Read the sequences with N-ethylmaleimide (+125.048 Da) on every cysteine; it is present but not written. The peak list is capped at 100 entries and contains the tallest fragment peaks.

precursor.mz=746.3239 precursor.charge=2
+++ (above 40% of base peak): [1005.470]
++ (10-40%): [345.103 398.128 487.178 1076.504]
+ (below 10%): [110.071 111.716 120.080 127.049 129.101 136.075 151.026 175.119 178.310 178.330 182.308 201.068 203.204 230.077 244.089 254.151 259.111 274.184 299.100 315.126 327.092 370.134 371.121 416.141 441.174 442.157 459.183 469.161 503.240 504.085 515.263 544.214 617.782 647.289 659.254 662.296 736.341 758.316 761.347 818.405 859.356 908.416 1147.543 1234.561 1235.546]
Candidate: N(+0.98)GGDAAPFACDVTK - 90%
Modified residues: deamidation on N1 | Error: -1.0 ppm | Share of listed intensity explained: 64% | Bond coverage: 6 of 13 | Measured neutral mass: 1490.633 Da
Assignments: 120.080 (F immonium), 129.101 (y1-H2O), 230.077 (b3), 327.092 (b4-H2O), 345.103 (b4), 398.128 (b5-H2O), 416.141 (b5), 459.183 (a6), 487.178 (b6), 503.240 (y8 2+), 758.316 (PFACDV internal), 761.347 (y6), 908.416 (y7), 1005.470 (y8), 1076.504 (y9), 1147.543 (y10)

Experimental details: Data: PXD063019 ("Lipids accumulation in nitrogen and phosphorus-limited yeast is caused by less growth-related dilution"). Species listed for the study: Yarrowia lipolytica and Rhodotorula toruloides. The protein sample was treated with trypsin for digestion. MS2 fragmentation method: HCD.